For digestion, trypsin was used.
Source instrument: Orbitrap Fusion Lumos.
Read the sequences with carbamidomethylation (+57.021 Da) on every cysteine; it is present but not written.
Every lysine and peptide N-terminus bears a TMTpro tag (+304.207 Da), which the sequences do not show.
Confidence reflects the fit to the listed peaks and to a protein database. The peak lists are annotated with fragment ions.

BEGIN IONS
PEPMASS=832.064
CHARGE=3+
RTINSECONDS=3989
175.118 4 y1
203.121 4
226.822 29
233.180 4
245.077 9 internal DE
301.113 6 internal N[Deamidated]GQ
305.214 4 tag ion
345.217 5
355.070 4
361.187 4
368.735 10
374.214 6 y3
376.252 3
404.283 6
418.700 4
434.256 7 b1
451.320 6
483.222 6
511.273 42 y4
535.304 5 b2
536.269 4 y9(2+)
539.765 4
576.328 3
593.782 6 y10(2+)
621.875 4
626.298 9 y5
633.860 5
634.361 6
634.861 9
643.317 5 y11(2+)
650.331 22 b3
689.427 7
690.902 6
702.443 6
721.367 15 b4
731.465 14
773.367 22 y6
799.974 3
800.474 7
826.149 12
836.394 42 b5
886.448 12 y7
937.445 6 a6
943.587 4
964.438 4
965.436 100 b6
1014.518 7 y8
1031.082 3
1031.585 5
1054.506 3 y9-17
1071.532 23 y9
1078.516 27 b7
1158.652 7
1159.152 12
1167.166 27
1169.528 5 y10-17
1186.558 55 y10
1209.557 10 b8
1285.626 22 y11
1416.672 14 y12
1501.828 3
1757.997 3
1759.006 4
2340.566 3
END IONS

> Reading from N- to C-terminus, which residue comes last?
It is arginine (R).

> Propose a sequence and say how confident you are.
ETDADEIMVN[Deamidated]GQIFDHQAR - 0.99

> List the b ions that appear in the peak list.
b1, b2, b3, b4, b5, b6, b7 and b8.

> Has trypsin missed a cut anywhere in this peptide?
It has none.

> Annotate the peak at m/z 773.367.
That peak, m/z 773.367, is y6: the last 6 residues (FDHQAR), charge 1+.